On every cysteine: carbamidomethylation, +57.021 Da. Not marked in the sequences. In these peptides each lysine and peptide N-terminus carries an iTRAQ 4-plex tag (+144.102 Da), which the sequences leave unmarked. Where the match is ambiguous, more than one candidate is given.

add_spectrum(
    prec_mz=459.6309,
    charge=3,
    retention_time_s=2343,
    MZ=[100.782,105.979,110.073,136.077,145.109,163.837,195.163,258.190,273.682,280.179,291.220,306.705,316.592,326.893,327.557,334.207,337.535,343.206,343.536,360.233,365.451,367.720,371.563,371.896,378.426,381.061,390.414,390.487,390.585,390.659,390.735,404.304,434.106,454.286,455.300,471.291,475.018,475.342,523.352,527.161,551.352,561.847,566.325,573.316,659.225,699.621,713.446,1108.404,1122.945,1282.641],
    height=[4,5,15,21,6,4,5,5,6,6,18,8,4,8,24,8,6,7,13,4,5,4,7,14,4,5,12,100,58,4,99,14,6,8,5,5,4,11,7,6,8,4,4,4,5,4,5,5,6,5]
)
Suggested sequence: IVGHLTHALK
Confidence in the match: 0.90
Modified residues: only the fixed ones | Calculated mass: 1375.8543 Da | From protein: Acetyl-CoA acetyltransferase, mitochondrial (ACAT1, P24752) | Position in protein: 394-403 | Species: Homo sapiens | Precursor neutral mass: 1375.871 Da | Order not shown by the fragments: I1-H4
Identified fragments: y1 at 291.22; y2 at 404.30; y3 at 475.34; y4++ at 306.71; y5 at 713.45; b4 at 551.35; a4 at 523.35; Imm-H at 110.07

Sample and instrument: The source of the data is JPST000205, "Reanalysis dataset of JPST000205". Source species: Homo sapiens. Sample conditions: strain: HCT116; material: cells; health: colorectal cancer; itraq mix: metastatic clone (116, 117) vs non-metastatic parent clone (114, 115). Protease for the digest: trypsin. MS used: LTQ Orbitrap Velos.